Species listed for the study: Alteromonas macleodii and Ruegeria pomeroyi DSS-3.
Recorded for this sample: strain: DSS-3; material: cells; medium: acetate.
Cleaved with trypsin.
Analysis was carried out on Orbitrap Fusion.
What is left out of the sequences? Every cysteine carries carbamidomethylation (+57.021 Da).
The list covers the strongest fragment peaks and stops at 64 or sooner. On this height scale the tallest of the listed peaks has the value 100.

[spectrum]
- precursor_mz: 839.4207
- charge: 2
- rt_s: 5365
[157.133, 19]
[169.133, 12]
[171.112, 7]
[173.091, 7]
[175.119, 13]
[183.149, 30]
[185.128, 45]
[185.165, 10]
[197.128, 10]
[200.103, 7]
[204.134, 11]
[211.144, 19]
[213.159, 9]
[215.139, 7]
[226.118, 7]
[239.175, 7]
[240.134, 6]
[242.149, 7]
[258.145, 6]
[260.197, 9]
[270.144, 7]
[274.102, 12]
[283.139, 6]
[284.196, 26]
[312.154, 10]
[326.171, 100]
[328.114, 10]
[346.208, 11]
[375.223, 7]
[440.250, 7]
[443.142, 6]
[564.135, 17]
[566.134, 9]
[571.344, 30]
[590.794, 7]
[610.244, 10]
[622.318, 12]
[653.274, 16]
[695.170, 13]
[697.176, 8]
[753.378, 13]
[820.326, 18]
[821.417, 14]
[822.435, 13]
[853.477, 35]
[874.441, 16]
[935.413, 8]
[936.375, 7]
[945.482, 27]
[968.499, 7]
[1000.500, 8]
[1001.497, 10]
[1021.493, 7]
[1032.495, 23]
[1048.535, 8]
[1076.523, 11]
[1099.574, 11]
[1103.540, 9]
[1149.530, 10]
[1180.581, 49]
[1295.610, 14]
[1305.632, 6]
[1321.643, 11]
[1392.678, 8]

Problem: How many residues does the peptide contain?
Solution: Its length is 16 residues.

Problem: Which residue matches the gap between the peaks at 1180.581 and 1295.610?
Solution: Gap 115.029: aspartate (D), residue mass 115.027.

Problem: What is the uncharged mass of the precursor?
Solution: A neutral mass of 1676.827 Da follows from (m/z − 1.00728) × 2.

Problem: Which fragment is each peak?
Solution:
260.197	y2
375.223	y3
571.344	y5
853.477	y8
968.499	y9
1180.581	y11
590.794	y11++
1295.610	y12
753.378	y14++
173.091	b2
270.144	b3
242.149	a3
283.139	internal-PAN
312.154	internal-PVD
326.171	internal-PLD
328.114	internal-DPD
440.250	internal-PVDK
443.142	internal-DPDD
610.244	internal-PDDPAN
653.274	internal-PLDPDD

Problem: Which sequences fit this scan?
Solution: TAPLDPDDPANPVDKL (99%)

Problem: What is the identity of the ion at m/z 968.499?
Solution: The ion y9 accounts for m/z 968.499: the last 9 residues (DPANPVDKL), charge 1+.

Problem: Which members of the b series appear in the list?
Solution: b2 and b3.